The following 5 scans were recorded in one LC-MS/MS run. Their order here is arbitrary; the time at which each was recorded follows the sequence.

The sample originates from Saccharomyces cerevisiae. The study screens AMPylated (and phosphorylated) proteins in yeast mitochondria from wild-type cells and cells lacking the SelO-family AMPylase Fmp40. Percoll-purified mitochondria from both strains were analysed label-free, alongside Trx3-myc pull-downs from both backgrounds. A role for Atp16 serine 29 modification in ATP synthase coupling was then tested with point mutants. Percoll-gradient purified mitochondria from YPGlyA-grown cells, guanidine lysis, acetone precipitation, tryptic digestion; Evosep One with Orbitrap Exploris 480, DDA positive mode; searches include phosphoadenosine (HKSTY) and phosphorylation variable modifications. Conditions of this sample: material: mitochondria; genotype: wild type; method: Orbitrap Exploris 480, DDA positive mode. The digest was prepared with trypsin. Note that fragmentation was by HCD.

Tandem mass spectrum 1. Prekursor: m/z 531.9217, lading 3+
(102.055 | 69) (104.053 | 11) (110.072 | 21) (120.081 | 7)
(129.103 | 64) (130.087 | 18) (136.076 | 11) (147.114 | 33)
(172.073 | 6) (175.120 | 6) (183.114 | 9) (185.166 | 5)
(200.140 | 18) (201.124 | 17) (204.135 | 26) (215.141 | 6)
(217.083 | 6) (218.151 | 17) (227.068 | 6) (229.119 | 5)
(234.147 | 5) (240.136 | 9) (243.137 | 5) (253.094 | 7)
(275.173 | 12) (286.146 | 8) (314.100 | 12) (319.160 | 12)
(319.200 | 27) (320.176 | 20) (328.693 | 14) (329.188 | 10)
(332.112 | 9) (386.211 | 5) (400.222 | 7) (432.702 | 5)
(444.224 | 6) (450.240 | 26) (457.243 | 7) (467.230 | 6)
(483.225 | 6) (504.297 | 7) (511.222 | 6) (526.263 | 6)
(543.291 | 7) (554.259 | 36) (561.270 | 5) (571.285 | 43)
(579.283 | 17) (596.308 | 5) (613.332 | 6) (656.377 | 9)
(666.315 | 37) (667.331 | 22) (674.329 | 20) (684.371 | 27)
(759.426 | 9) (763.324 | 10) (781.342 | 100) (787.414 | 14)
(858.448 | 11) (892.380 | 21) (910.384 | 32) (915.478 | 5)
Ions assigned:
147.114  y1
218.151  y2
319.200  y3
450.240  y4
579.283  y5
666.315  y6
781.342  y7
910.384  y8
200.140  b2
400.222  b4
457.243  b5
571.285  b6
286.146  b6^2
684.371  b7
129.103  y1-H2O
130.087  y1-NH3
201.124  y2-NH3
561.270  y5-H2O
763.324  y7-H2O
892.380  y8-H2O
183.114  b2-NH3
554.259  b6-NH3
543.291  a6
656.377  a7
172.073  internal GN
215.141  internal LE-CO
217.083  internal SE
243.137  internal LE
314.100  internal EDS-H2O
332.112  internal EDS
102.055  E immonium
104.053  M immonium
Assignment: AKEAGNLEDSEMTAK
Assignment confidence: 99%
Retention time: 12.4 min

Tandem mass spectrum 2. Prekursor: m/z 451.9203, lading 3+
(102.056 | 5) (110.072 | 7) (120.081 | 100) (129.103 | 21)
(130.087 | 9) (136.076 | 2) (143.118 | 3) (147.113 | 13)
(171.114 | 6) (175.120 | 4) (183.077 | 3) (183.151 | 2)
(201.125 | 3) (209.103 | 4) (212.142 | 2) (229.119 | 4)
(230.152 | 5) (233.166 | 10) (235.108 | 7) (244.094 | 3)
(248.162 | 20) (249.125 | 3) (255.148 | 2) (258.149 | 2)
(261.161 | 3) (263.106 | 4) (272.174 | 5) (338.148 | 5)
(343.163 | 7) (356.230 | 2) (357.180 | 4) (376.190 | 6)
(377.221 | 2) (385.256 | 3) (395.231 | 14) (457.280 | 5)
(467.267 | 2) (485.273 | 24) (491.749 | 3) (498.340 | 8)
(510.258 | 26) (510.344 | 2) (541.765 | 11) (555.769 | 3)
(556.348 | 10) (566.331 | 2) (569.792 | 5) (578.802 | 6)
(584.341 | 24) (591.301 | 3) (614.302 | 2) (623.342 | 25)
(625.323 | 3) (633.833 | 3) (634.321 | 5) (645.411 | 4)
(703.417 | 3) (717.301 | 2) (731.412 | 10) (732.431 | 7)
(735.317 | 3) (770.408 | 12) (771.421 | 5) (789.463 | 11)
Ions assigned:
147.113  y1
248.162  y2
395.231  y3
510.258  y4
623.342  y5
770.408  y6
356.230  b4
485.273  b5
584.341  b6
731.412  b7
129.103  y1-H2O
130.087  y1-NH3
230.152  y2-H2O
377.221  y3-H2O
467.267  b5-H2O
566.331  b6-H2O
457.280  a5
556.348  a6
703.417  a7
201.125  internal EV-CO
229.119  internal EV
233.166  internal FI-CO
235.108  internal DF-CO
244.094  internal GGE
249.125  internal FT
261.161  internal FI
263.106  internal DF
343.163  internal GGEV
357.180  internal LGGE
376.190  internal EVF
102.056  E immonium
120.081  F immonium
Assignment: KLGGEVFIDFTK
Assignment confidence: 99%
Another precursor seems to contribute: LGSFLIPR [z=2] - b2 171.114, y1 175.120, y2 272.174, y3 385.256, y4 498.340, y5 645.411, y7 789.463
Retention time: 52.6 min

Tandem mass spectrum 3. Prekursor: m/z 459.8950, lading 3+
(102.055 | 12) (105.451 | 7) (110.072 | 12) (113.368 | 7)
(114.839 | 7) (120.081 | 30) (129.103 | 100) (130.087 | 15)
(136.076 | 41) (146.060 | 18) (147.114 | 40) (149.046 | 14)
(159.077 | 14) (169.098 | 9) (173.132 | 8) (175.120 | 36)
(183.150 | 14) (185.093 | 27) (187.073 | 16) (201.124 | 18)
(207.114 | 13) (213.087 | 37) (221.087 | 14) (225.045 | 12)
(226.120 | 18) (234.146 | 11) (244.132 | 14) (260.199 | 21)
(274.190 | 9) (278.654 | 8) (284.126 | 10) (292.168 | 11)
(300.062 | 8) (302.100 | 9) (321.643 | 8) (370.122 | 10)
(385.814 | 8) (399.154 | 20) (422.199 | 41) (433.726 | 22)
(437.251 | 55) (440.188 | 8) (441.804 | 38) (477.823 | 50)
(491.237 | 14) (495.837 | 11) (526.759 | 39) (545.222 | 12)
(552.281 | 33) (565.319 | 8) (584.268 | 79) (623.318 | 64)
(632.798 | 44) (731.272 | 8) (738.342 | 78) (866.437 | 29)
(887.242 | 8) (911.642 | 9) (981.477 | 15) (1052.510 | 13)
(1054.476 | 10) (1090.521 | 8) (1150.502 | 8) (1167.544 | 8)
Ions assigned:
175.120  y1
274.190  y2
437.251  y3
552.281  y4
623.318  y5
738.342  y6
866.437  y7
433.726  y7^2
981.477  y8
491.237  y8^2
1052.510  y9
526.759  y9^2
1167.544  y10
584.268  y10^2
632.798  y11^2
422.199  y11^3
1150.502  y10-NH3
183.150  a2
159.077  internal DA-CO
185.093  internal PD-CO
187.073  internal DA
213.087  internal PD
244.132  internal DK
284.126  internal PDA
302.100  internal DAD
399.154  internal PDAD
136.076  Y immonium
Assignment: LPDADKDADYVR
Assignment confidence: 99%
Retention time: 19.5 min

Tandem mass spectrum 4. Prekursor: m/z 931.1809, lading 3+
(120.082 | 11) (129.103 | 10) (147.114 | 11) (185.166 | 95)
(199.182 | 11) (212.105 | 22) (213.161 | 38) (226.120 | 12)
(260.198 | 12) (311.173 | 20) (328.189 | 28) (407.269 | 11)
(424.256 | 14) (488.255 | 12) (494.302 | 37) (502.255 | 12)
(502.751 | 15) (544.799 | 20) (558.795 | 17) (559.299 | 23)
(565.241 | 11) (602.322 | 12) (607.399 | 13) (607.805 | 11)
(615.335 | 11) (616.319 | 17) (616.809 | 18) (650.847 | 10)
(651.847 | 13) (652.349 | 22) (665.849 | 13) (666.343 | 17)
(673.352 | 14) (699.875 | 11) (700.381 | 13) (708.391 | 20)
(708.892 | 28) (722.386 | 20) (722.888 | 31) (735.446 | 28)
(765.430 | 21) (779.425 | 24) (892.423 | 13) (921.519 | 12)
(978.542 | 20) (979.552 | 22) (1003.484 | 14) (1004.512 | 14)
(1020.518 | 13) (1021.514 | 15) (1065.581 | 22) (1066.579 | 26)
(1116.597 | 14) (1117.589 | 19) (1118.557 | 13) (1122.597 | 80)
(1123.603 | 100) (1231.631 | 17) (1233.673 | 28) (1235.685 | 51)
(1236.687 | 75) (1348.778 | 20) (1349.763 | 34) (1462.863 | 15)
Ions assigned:
147.114  y1
260.198  y2
407.269  y3
494.302  y4
735.446  y7
921.519  y8
978.542  y9
1065.581  y10
1122.597  y11
1235.685  y12
1348.778  y13
213.161  b2
328.189  b3
892.423  b8
1020.518  b9
1117.589  b10
559.299  b10^2
1231.631  b11
616.319  b11^2
665.849  b12^2
722.386  b13^2
129.103  y1-H2O
1003.484  b9-NH3
502.255  b9-NH3^2
607.805  b11-NH3^2
185.166  a2
212.105  internal PN
226.120  internal PQ
311.173  internal PNV
424.256  internal PNVL
565.241  internal PQHSD
120.082  F immonium
722.888  b13^2 isotope
979.552  y9 isotope
1021.514  b9 isotope
1066.579  y10 isotope
1123.603  y11 isotope
1236.687  y12 isotope
Assignment: VIDPQHSDKPNVLILGSGWGAISFLK
Assignment confidence: 99%
Retention time: 80.1 min

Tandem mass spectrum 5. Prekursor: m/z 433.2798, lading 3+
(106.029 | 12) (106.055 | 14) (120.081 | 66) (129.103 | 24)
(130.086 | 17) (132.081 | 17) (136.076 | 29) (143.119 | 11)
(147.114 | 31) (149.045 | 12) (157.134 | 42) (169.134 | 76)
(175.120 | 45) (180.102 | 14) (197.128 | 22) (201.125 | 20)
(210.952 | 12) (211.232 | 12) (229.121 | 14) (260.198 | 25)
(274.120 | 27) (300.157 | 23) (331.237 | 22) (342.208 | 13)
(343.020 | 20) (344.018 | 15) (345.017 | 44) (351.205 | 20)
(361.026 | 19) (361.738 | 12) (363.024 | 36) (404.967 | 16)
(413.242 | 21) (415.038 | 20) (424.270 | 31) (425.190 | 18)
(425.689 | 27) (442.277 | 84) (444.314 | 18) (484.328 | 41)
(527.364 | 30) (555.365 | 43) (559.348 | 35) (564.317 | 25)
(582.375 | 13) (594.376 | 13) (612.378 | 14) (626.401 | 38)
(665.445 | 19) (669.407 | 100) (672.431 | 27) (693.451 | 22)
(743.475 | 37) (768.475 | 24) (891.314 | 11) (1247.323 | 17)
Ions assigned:
147.114  y1
260.198  y2
331.237  y3
559.348  y5
672.431  y6
743.475  y7
442.277  b4
555.365  b5
626.401  b6
129.103  y1-H2O
130.086  y1-NH3
424.270  b4-H2O
300.157  internal ALD
413.242  internal IALD
Assignment: RIATIALDIALK
Assignment confidence: 99%
Retention time: 55.3 min